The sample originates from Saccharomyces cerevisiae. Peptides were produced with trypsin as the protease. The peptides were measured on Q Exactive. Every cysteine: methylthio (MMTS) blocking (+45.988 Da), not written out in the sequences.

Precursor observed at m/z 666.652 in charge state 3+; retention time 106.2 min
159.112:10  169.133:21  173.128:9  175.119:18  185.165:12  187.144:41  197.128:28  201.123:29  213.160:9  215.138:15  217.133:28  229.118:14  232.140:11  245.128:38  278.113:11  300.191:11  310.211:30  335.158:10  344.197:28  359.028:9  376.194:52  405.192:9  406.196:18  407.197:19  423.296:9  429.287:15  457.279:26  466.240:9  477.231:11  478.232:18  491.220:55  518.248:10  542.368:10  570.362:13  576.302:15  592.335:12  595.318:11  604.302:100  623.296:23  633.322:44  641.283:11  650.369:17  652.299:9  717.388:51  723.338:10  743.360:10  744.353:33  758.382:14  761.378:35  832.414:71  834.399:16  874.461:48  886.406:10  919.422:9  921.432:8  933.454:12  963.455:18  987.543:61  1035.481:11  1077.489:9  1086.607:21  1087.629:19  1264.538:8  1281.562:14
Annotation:
- 175.12: y1 +R
- 376.19: y3 +SN
- 491.22: y4 +D
- 604.30: y5 +L
- 717.39: y6 +I
- 832.41: y7 +D
- 963.46: y8 +M
- 1077.49: y9 +N
- 595.32: b5
- 758.38: b6 +Y
- 1035.48: b8 +YN
- 518.25: b8++
- 1281.56: b10 +MD
- 641.28: b10++
- 1264.54: b10-NH3
Assignment: TKHDLYYNMDILDSNR
Confidence in the match: 99%
Alternative assignments: n/a
Chemical formula: C86H132N24O29S; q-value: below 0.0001; Species: Saccharomyces cerevisiae; Precursor neutral mass: 1996.934 Da
Probable second peptide in the scan: FPVLIQGPTSSGK/2 at m/z 665.87, with b2 245.13, b3 344.20, b4 457.28, b5 570.36, y6 576.30, y7 633.32, y8 761.38, y9 874.46, y10 987.54, y11 1086.61